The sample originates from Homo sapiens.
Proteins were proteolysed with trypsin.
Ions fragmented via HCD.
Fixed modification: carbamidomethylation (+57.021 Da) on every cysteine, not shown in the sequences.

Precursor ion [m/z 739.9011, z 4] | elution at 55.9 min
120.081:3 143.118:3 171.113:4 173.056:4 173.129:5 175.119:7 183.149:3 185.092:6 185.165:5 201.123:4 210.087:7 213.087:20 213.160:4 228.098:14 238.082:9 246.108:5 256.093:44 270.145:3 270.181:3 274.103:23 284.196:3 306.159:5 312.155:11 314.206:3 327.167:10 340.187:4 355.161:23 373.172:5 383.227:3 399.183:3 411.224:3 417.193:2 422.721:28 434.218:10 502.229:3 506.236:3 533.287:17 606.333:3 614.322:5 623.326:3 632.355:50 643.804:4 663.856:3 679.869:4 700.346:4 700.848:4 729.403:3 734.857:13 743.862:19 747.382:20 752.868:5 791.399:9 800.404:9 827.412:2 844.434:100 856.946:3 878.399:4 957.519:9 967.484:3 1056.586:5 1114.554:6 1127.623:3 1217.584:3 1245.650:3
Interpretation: DGTVFDSRPIESLSLIVAVIPDVVQMR (99%)
Calculated monoisotopic mass: 2955.5739 Da; Mass error: +0.5 ppm; Explained intensity: 83%; Bond coverage: 16 of 26; Observed mass: 2955.575 Da; Order not fixed by the main ion series: D1-G2, F5-R8, P9-E11, S12-S14, L15-V17
Ions assigned: Imm-F (120.081), internal-VA-CO (143.118), internal-VA (171.113), b2 (173.056), internal-TV-CO (173.129), y1 (175.119), internal-PD-CO (185.092), internal-IV-CO (185.165), internal-TV (201.123), internal-PD (213.087), internal-IV (213.160), a3 (246.108), b3-H2O (256.093), internal-VAV (270.181), b3 (274.103), internal-IVA (284.196), y2 (306.159), internal-PDV (312.155), internal-LSL (314.206), internal-PIE (340.187), b4-H2O (355.161), b4 (373.172), internal-PDVV (411.224), y3-NH3 (417.193), y7²⁺ (422.721), y3 (434.218), b5-H2O (502.229), internal-FDSR (506.236), y4 (533.287), y5 (632.355), b12-H2O²⁺ (643.804), b13-H2O²⁺ (700.346), b13-H2O²⁺ M+1 (700.848), b14-H2O²⁺ (743.862), y6 (747.382), b14²⁺ (752.868), b15-H2O²⁺ (800.404), y7-NH3 (827.412), y7 (844.434), b16-H2O²⁺ (856.946), b8 (878.399), y8 (957.519), y9 (1056.586), y10 (1127.623), b11 (1217.584)